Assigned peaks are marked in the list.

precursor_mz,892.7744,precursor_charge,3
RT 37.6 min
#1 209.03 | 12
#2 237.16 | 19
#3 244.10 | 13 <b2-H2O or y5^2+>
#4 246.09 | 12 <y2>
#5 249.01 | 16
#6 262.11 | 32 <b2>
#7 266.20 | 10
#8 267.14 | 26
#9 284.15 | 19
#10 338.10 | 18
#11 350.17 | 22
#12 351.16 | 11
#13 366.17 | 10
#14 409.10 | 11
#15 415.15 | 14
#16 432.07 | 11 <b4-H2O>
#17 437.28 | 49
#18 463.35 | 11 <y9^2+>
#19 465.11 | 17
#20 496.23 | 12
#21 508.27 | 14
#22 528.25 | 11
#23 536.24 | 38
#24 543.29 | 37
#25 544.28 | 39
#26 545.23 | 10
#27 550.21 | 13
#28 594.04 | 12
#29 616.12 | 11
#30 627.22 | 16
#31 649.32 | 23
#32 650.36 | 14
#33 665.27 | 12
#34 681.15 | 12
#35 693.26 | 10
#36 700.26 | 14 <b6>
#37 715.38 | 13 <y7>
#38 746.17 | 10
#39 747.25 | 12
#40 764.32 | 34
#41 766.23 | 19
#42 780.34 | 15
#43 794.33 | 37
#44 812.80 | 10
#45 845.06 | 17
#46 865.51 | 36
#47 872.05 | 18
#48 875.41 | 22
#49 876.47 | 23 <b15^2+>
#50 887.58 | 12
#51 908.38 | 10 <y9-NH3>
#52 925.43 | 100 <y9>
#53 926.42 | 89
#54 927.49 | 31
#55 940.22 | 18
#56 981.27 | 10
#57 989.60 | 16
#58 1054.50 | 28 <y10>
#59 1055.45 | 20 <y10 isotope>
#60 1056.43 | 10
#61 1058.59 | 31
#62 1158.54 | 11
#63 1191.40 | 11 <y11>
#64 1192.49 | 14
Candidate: NM(ox)TSIHVIDC(cam)IGQHEPINNAGIAR, 99%
Modifications: oxidation on M2 and carbamidomethylation on C10
Calculated mass: 2675.2908 Da
Bond coverage: 7 of 23
Observed mass: 2675.301 Da
Order not shown by the fragments: N1-M2, T3-H6, V7-Q13, P16-I17, N18-I22, A23-R24

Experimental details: Biological source: Bacillus subtilis subsp. subtilis NCIB 3610 = ATCC 6051 = DSM 10. Cell pellets lysed in 6 M guanidine HCl with heating, methanol precipitation, reduction/alkylation (TCEP/CAA) in urea, overnight trypsin digestion, Strata-X desalting; peptides analysed by nanoLC-MS/MS on Orbitrap instruments. Sample conditions: strain: NCIB 3610; material: pellicle biofilm cells; time: 32 h. Proteolysis was carried out with trypsin. Fragmentation = HCD. Fragment tolerance: 0.5 m/z.